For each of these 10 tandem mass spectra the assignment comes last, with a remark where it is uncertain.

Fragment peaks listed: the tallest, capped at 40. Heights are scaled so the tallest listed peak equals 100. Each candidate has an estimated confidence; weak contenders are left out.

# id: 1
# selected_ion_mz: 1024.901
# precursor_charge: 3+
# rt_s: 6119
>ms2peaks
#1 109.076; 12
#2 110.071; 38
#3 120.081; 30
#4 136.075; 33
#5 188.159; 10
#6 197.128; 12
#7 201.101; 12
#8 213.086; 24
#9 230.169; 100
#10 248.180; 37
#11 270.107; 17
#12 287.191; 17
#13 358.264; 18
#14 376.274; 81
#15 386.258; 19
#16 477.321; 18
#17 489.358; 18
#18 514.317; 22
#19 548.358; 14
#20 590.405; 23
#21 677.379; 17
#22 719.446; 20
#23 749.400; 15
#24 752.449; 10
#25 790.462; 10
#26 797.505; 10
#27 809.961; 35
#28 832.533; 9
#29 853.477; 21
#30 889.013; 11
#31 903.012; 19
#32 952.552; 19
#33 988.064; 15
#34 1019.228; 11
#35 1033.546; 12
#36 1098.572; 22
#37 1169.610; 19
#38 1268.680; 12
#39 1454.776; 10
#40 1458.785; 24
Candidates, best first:
1) [+229.1629]-GVQYLNEIK[+229.1629]DSVVAGFQW[+31.9898]ATK[+229.1629] (0.85)
Intensity explained: 68%
Bonds covered: 15 of 20
Taxon: Mus musculus
Fragment assignments:
| m/z | ion |
|---|---|
| 376.274 | y_1 |
| 477.321 | y_2 |
| 548.358 | y_3 |
| 1098.572 | y_7 |
| 1169.610 | y_8 |
| 1268.680 | y_9 |
| 1454.776 | y_11 |
| 287.191 | b_1 |
| 386.258 | b_2 |
| 514.317 | b_3 |
| 677.379 | b_4 |
| 790.462 | b_5 |
| 1033.546 | b_7 |
| 752.449 | b_9^2 |
| 809.961 | b_10^2 |
| 853.477 | b_11^2 |
| 903.012 | b_12^2 |
| 952.552 | b_13^2 |
| 988.064 | b_14^2 |
| 749.400 | y_4-NH3 |
| 358.264 | a_2 |
| 1019.228 | precursor-NH3^3 |
| 120.081 | imm. F |
| 136.075 | imm. Y |
| 230.169 | cleaved tag |

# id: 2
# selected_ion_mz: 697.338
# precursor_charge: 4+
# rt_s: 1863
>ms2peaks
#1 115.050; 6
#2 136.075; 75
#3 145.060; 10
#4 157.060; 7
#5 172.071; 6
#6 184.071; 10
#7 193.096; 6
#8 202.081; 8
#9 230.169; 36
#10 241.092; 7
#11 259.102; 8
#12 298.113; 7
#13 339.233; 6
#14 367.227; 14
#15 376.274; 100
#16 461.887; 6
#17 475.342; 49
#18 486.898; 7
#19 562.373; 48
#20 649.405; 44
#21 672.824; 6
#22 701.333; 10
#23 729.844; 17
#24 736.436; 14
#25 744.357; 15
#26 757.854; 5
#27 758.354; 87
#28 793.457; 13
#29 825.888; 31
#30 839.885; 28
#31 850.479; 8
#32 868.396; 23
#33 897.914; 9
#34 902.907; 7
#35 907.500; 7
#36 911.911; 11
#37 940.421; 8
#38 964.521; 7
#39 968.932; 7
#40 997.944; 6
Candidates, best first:
1) [+229.1629]-HSSGGGSR[+14.0157]GGSSSGGGYGSGGGGSSSVK[+229.1629] (0.75)
Fragment assignments:
| m/z | ion |
|---|---|
| 376.274 | y_1 |
| 475.342 | y_2 |
| 562.373 | y_3 |
| 649.405 | y_4 |
| 736.436 | y_5 |
| 793.457 | y_6 |
| 850.479 | y_7 |
| 907.500 | y_8 |
| 964.521 | y_9 |
| 367.227 | b_1 |
| 672.824 | b_13^2 |
| 701.333 | b_14^2 |
| 729.844 | b_15^2 |
| 486.898 | b_15^3 |
| 758.354 | b_16^2 |
| 839.885 | b_17^2 |
| 868.396 | b_18^2 |
| 911.911 | b_19^2 |
| 940.421 | b_20^2 |
| 968.932 | b_21^2 |
| 902.907 | b_19-H2O^2 |
| 339.233 | a_1 |
| 115.050 | internal GG |
| 145.060 | internal SG |
| 172.071 | internal GGG |
| 184.071 | internal SGG-H2O |
| 202.081 | internal SGG |
| 259.102 | internal SGGG |
| 136.075 | imm. Y |
| 230.169 | cleaved tag |

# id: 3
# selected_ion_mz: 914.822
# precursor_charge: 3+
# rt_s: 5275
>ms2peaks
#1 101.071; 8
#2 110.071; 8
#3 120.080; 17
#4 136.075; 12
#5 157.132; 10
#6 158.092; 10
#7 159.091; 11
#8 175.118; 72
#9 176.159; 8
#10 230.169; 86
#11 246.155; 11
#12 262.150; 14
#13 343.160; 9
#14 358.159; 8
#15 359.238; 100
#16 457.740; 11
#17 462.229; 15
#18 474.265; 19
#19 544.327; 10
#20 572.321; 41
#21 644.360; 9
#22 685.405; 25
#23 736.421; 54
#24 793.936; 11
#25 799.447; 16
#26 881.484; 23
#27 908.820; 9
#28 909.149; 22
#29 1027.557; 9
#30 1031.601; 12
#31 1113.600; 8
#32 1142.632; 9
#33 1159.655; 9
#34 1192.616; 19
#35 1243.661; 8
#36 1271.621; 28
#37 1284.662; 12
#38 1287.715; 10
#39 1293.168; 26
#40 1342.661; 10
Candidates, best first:
1) [+229.1629]-NK[+100.0160]LNDLEDALQQAK[+229.1629]EDLAR (0.90)
Intensity explained: 79%
Bonds covered: 15 of 18
Taxon: Homo sapiens
Fragment assignments:
| m/z | ion |
|---|---|
| 175.118 | y_1 |
| 246.155 | y_2 |
| 359.238 | y_3 |
| 474.265 | y_4 |
| 1031.601 | y_7 |
| 1159.655 | y_8 |
| 1287.715 | y_9 |
| 644.360 | y_9^2 |
| 736.421 | y_11^2 |
| 793.936 | y_12^2 |
| 572.321 | b_2 |
| 685.405 | b_3 |
| 799.447 | b_4 |
| 457.740 | b_5^2 |
| 1027.557 | b_6 |
| 1271.621 | b_8 |
| 1342.661 | b_9 |
| 1192.616 | b_16^2 |
| 158.092 | y_1-NH3 |
| 1142.632 | y_8-NH3 |
| 544.327 | a_2 |
| 908.820 | precursor-H2O^3 |
| 909.149 | precursor-NH3^3 |
| 343.160 | internal LND |
| 358.159 | internal DLE |
| 101.071 | imm. Q |
| 230.169 | cleaved tag |

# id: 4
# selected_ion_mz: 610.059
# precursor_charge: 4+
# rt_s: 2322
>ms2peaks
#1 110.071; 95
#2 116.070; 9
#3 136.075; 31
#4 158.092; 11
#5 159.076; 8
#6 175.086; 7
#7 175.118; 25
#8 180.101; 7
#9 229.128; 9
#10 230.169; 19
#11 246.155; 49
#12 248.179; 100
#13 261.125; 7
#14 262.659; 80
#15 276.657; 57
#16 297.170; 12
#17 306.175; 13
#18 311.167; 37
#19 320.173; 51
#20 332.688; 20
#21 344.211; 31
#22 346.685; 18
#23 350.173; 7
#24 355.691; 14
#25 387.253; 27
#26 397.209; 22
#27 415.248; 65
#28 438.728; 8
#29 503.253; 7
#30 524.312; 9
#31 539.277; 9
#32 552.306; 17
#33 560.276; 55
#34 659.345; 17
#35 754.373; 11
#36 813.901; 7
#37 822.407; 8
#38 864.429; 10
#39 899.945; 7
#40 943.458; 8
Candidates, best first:
1) [+229.1629]-FFDANYDGK[+229.1629]EYDPVAAR selected as M+1 (0.30)
2) [+229.1629]-FFDAN[+0.9840]YDGK[+229.1629]EYDPVAAR (0.10)
3) [+229.1629]-NNWIFIDEEQAFGGRGQAR (0.10)
Fragment assignments, taking the likeliest candidate:
| m/z | ion |
|---|---|
| 175.118 | y_1 |
| 246.155 | y_2 |
| 524.312 | b_2 |
| 158.092 | y_1-NH3 |
| 229.128 | y_2-NH3 |
| 659.345 | y_10-NH3^2 |
| 136.075 | imm. Y |
| 230.169 | cleaved tag |

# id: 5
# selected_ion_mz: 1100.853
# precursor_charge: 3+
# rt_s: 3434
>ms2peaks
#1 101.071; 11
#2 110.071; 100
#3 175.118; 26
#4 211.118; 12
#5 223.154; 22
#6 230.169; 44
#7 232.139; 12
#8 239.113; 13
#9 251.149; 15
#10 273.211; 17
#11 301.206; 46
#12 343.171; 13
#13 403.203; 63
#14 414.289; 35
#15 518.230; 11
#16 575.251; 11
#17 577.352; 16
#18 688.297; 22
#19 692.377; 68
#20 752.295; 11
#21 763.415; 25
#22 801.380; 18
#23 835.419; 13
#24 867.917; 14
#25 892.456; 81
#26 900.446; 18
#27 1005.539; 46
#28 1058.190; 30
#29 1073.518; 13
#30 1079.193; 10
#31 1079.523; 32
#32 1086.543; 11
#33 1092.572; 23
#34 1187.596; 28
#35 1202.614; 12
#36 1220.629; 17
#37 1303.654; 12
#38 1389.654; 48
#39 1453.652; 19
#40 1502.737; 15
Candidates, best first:
1) [+229.1629]-TLYDAELSQMQ[+0.9840]SHISDTSVVLSM[+15.9949]DNNR (0.25)
2) [+229.1629]-TLYDAELSQ[+0.9840]MQSHISDTSVVLSM[+15.9949]DNNR (0.20)
3) [+229.1629]-TLYDAELSQMQSHISDTSVVLSM[+15.9949]DNNR selected as M+1 (0.05)
Fragment assignments, taking the likeliest candidate:
| m/z | ion |
|---|---|
| 175.118 | y_1 |
| 403.203 | y_3 |
| 518.230 | y_4 |
| 752.295 | y_6 |
| 1453.652 | y_13 |
| 867.917 | b_13^2 |
| 688.297 | y_6-CH4SO |
| 801.380 | y_7-CH4SO |
| 900.446 | y_8-CH4SO |
| 1086.543 | y_10-CH4SO |
| 1187.596 | y_11-CH4SO |
| 1389.654 | y_13-CH4SO |
| 1502.737 | y_14-CH4SO |
| 1079.523 | precursor-CH4SO^3 |
| 101.071 | imm. Q |
| 110.071 | imm. H |
| 230.169 | cleaved tag |

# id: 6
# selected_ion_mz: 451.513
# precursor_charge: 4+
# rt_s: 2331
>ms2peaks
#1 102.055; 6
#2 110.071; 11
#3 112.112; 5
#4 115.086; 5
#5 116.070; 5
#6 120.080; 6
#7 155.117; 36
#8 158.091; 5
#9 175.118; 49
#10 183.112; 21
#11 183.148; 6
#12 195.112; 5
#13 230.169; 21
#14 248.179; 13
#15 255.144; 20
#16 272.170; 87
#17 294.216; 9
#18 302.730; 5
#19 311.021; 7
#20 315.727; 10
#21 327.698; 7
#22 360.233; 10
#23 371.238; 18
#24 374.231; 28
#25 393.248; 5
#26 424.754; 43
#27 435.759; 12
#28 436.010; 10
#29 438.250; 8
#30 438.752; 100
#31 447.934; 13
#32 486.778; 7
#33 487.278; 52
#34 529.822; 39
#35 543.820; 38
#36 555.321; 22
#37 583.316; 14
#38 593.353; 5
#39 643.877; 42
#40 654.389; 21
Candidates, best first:
1) [+229.1629]-K[+229.1629]C[+57.0215]EPIIMTVPR selected as M+1 (0.99)
Intensity explained: 53%
Bonds covered: 8 of 10
Fragment assignments:
| m/z | ion |
|---|---|
| 175.118 | y_1 |
| 272.170 | y_2 |
| 371.238 | y_3 |
| 294.216 | b_1^2 |
| 374.231 | b_2^2 |
| 438.752 | b_3^2 |
| 487.278 | b_4^2 |
| 543.820 | b_5^2 |
| 158.091 | y_1-NH3 |
| 255.144 | y_2-NH3 |
| 102.055 | imm. E |
| 230.169 | cleaved tag |

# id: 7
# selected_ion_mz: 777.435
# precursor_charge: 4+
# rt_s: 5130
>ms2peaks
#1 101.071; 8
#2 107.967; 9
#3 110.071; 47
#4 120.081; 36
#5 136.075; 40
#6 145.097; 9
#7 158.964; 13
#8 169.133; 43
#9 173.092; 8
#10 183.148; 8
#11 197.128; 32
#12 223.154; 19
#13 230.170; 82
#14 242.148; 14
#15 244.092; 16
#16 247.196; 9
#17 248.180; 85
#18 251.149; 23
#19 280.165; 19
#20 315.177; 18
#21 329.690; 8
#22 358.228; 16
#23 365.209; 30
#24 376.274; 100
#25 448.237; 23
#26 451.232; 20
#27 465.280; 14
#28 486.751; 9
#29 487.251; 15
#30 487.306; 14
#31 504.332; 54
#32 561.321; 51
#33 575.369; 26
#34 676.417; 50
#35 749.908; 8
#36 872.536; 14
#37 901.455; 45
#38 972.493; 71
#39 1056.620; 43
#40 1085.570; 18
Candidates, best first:
1) [+229.1629]-W[+31.9898]LPAGDALLQM[+15.9949]ITIHLPSPVTAQK[+229.1629] (0.35)
Fragment assignments:
| m/z | ion |
|---|---|
| 376.274 | y_1 |
| 504.332 | y_2 |
| 575.369 | y_3 |
| 676.417 | y_4 |
| 872.536 | y_6 |
| 1056.620 | y_8 |
| 448.237 | b_1 |
| 561.321 | b_2 |
| 901.455 | b_6 |
| 972.493 | b_7 |
| 1085.570 | b_8 |
| 487.306 | y_2-NH3 |
| 145.097 | internal TA-CO |
| 169.133 | internal PV-CO |
| 173.092 | internal TA |
| 197.128 | internal PV |
| 223.154 | internal IH-CO |
| 242.148 | internal LQ |
| 244.092 | internal AGD |
| 251.149 | internal IH |
| 465.280 | internal ITIH |
| 101.071 | imm. Q |
| 110.071 | imm. H |
| 230.170 | cleaved tag |

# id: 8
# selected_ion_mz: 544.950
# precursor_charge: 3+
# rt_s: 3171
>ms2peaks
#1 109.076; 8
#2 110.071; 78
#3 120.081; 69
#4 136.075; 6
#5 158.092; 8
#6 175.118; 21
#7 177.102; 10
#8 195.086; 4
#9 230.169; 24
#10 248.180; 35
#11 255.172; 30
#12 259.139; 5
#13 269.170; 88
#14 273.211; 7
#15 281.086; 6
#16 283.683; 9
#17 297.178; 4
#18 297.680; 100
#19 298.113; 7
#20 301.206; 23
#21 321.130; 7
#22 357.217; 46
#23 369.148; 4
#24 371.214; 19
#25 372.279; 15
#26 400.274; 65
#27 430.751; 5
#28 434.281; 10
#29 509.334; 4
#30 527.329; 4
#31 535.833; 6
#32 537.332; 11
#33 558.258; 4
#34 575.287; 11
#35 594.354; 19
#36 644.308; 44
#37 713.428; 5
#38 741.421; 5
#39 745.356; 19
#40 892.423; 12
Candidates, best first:
1) [+229.1629]-AVHGFFTS[-18.0106]NNATR (0.90)
Intensity explained: 78%
Bonds covered: 9 of 12
Taxon: Mus musculus
Fragment assignments:
| m/z | ion |
|---|---|
| 175.118 | y_1 |
| 575.287 | y_5 |
| 644.308 | y_6 |
| 745.356 | y_7 |
| 892.423 | y_8 |
| 301.206 | b_1 |
| 400.274 | b_2 |
| 537.332 | b_3 |
| 269.170 | b_3^2 |
| 594.354 | b_4 |
| 297.680 | b_4^2 |
| 741.421 | b_5 |
| 371.214 | b_5^2 |
| 158.092 | y_1-NH3 |
| 259.139 | y_2-NH3 |
| 558.258 | y_5-NH3 |
| 273.211 | a_1 |
| 372.279 | a_2 |
| 509.334 | a_3 |
| 713.428 | a_5 |
| 195.086 | internal HG |
| 298.113 | internal S[-18.0106]NN |
| 369.148 | internal S[-18.0106]NNA |
| 110.071 | imm. H |
| 120.081 | imm. F |
| 230.169 | cleaved tag |

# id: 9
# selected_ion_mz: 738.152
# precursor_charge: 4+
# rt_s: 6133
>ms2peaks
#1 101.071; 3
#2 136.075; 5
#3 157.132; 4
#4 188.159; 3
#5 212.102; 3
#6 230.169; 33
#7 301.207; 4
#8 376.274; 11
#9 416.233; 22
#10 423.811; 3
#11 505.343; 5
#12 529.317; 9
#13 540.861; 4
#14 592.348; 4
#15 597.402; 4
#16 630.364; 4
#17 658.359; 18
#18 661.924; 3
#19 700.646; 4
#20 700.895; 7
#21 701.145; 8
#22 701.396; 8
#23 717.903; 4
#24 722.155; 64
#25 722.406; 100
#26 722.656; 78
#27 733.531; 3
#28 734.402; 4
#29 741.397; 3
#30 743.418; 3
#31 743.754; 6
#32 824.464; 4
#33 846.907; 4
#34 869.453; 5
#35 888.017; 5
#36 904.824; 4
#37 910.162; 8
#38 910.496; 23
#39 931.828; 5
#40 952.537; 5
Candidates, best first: not identified

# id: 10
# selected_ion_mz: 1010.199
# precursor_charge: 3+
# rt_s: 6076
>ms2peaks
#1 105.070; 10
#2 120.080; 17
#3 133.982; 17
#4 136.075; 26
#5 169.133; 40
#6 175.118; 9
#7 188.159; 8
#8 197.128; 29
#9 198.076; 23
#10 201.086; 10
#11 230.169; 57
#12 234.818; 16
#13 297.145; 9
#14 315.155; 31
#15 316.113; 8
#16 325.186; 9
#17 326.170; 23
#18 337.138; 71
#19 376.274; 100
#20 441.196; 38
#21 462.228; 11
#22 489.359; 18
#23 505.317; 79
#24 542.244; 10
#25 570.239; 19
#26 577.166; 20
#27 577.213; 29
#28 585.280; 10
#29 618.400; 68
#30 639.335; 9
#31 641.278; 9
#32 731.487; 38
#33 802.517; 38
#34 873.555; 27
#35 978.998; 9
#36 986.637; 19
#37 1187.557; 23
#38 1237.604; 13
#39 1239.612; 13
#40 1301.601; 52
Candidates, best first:
1) [+229.1629]-M[+15.9949]VYSTC[+57.0215]SLNPVEDEAVIAALLEK[+229.1629] selected as M+2 (0.90)
Intensity explained: 69%
Bonds covered: 10 of 22
Taxon: Mus musculus
Fragment assignments:
| m/z | ion |
|---|---|
| 376.274 | y_1 |
| 505.317 | y_2 |
| 618.400 | y_3 |
| 731.487 | y_4 |
| 802.517 | y_5 |
| 873.555 | y_6 |
| 986.637 | y_7 |
| 639.335 | b_3 |
| 1187.557 | b_8 |
| 1301.601 | b_9 |
| 1237.604 | b_9-CH4SO |
| 169.133 | internal PV-CO |
| 197.128 | internal PV |
| 201.086 | internal EA |
| 316.113 | internal DEA |
| 325.186 | internal LNP |
| 326.170 | internal PVE |
| 441.196 | internal PVED |
| 570.239 | internal PVEDE |
| 641.278 | internal PVEDEA |
| 136.075 | imm. Y |
| 230.169 | cleaved tag |

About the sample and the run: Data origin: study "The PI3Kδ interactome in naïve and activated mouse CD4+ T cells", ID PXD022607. Sample from Mus musculus. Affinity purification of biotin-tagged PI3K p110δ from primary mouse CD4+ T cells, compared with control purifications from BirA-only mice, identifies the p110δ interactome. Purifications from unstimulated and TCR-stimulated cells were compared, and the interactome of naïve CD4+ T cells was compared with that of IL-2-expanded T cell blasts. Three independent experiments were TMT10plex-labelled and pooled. Streptavidin pull-down of p110δ-AviTag or control from lysates; in-gel trypsin digestion; TMT10plex labelling; high-pH reversed-phase fractionation; nLC-MS/MS on Q Exactive Plus with HCD. Sample details: material: CD4+ T cell blasts; extract: streptavidin affinity purification; mixed: p110δ-AviTag vs control pull-down, unstimulated vs TCR-stimulated. Enzyme used for proteolysis: trypsin. Instrument: Q Exactive Plus (fragmentation by HCD).